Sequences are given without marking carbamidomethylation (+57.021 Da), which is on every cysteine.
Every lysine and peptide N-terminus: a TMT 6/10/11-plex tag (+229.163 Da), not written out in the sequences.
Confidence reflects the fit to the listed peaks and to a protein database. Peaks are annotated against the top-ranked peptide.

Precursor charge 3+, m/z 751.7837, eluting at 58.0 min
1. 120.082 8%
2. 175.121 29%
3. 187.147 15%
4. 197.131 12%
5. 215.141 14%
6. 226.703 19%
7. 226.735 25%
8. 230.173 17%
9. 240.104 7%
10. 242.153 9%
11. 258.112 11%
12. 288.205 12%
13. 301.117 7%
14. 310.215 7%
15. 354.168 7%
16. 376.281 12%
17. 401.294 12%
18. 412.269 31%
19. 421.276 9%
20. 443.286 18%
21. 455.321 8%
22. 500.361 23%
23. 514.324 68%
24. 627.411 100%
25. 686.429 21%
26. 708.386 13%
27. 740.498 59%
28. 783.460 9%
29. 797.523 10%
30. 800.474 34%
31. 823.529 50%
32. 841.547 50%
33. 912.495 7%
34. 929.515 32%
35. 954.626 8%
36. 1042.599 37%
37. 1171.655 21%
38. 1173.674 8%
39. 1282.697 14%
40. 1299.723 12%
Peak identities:
  175.121 y(1)
  288.205 y(2)
  401.294 y(3)
  500.361 y(4)
  686.429 y(6)
  800.474 y(7)
  929.515 y(8)
  1042.599 y(9)
  1171.655 y(10)
  1299.723 y(11)
  443.286 b(2)
  514.324 b(3)
  627.411 b(4)
  740.498 b(5)
  841.547 b(6)
  954.626 b(7)
  912.495 y(8)-NH3
  1282.697 y(11)-NH3
  823.529 b(6)-H2O
  187.147 int(LT-CO)
  197.131 int(LT-H2O)
  215.141 int(LT)
  240.104 int(QE-H2O)
  242.153 int(LQ)
  258.112 int(QE)
  301.117 int(ENG)
  230.173 whole tag
Top hit: NVALLTLQELENGEVLLR [0.99]
Chemical formula: C97[13C]4H174N25[15N]O31
Calculated monoisotopic mass: 2252.2943 Da
Explained intensity: 81%
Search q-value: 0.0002
Measured neutral mass: 2252.329 Da

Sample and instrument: Source species: Arabidopsis thaliana. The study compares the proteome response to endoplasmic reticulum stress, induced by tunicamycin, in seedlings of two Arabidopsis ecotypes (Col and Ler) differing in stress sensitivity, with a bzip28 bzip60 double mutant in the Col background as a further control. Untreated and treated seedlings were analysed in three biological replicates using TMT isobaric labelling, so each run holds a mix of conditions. Sample conditions: material: whole seedlings. The proteins were cleaved with trypsin. The peptide ions were fragmented by HCD; the mass spectrometer was Q Exactive.